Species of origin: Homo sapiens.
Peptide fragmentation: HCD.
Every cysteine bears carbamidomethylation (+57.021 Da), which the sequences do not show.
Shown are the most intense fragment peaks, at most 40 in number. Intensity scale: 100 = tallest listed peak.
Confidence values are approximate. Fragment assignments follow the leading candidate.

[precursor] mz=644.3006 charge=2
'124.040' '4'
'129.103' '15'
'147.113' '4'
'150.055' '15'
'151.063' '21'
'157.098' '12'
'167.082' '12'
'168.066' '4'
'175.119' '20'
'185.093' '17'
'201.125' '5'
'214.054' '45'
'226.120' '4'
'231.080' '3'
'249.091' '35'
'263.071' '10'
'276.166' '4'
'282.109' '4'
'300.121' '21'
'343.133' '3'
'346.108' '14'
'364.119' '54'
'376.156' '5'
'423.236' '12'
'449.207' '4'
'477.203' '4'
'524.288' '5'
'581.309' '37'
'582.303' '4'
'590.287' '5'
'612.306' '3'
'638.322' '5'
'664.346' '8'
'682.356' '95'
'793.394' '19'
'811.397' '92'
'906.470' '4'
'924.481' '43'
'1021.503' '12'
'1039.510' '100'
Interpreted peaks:
mz,ion
175.119,y1
185.093,b2-CH4SO
231.080,b2-H2O
249.091,b2
263.071,int(M[Oxidation]D)
276.166,y2
300.121,b3-CH4SO
346.108,b3-H2O
364.119,b3
376.156,int(M[Oxidation]DL)
423.236,y3
449.207,a4
477.203,b4
524.288,y4
581.309,y5
612.306,precursor-CH4SO^2+
664.346,y6-H2O
682.356,y6
793.394,y7-H2O
811.397,y7
906.470,y8-H2O
924.481,y8
1021.503,y9-H2O
1039.510,y9
Possible identities:
1. TM[Oxidation]DLETGTFTR [0.99]
Mods: oxidation on M2
Formula: C53H86N14O21S
Error: +4.2 ppm
Matched intensity: 79%
Bond coverage: 9 of 10
Organism: Homo sapiens
Precursor neutral mass: 1286.587 Da